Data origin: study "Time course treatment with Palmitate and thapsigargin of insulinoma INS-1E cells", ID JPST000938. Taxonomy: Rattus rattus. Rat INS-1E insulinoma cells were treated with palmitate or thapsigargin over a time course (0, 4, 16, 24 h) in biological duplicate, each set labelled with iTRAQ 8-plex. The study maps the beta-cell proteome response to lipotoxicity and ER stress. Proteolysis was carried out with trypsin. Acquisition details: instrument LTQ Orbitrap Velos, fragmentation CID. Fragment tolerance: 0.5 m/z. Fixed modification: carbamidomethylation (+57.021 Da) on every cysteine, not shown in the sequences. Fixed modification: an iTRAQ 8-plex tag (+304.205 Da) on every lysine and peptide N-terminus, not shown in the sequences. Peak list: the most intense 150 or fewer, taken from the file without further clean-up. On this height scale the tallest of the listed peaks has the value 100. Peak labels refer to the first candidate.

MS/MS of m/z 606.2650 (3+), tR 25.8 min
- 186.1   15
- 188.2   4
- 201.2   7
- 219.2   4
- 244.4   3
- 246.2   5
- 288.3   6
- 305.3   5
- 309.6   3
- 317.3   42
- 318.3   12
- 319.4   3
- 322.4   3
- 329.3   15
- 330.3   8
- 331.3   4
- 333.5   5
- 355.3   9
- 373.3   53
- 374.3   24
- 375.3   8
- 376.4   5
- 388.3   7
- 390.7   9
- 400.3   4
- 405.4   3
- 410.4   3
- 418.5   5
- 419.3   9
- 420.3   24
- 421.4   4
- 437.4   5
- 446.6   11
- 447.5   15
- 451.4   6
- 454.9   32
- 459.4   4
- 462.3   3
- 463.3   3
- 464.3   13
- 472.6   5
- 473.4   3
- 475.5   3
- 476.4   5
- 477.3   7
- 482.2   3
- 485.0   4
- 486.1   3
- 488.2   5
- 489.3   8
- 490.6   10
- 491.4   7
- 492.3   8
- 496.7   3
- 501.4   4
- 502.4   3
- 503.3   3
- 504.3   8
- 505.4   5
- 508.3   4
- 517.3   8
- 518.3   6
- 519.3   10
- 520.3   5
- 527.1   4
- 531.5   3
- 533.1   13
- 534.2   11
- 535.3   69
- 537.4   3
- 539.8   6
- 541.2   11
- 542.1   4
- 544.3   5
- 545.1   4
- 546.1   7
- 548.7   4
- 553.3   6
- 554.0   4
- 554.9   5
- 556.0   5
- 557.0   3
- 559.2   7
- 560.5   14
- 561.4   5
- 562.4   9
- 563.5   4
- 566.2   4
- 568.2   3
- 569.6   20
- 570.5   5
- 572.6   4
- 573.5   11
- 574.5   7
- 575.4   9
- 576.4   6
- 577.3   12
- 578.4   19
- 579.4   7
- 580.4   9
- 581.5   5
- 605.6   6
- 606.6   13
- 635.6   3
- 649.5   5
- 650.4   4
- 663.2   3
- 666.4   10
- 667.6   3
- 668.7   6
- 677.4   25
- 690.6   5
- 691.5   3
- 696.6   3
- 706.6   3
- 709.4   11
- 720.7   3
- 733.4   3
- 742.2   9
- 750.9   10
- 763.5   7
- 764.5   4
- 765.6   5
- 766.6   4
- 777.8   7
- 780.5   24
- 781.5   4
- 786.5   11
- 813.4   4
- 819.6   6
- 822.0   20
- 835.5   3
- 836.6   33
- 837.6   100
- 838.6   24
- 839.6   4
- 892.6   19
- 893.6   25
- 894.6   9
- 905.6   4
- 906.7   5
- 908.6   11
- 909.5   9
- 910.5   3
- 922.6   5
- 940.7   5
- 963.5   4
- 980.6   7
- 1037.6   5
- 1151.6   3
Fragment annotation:
246.2 y2 +AR
317.3 y3 +A
464.3 y4 +M[+15.9949]
666.4 y5 +W[+15.9949]
780.5 y6 +N
390.7 y6++
980.6 y8 +AE
420.3 b1 +D
580.4 b2 +C
709.4 b3 +E
837.6 b4 +Q
908.6 b5 +A
1037.6 b6 +E
519.3 b6++
1151.6 b7 +N
677.4 b8++ +W[+15.9949]
750.9 b9++ +M[+15.9949]
786.5 b10++ +A
822.0 b11++ +A
562.4 b2-H2O
454.9 b5++ or y7++
421.4 b1 13C
563.5 b2-H2O 13C
581.5 b2 13C
667.6 y5 13C
781.5 y6 13C
838.6 b4 13C
Sequence: DCEQAENW[+15.9949]M[+15.9949]AAR, 0.90
PTMs: oxidation on W8 and oxidation on M9; Theoretical neutral mass: 1815.7823 Da; Matched intensity: 32%; Backbone bonds with an ion: 11 of 11; Neutral mass: 1815.773 Da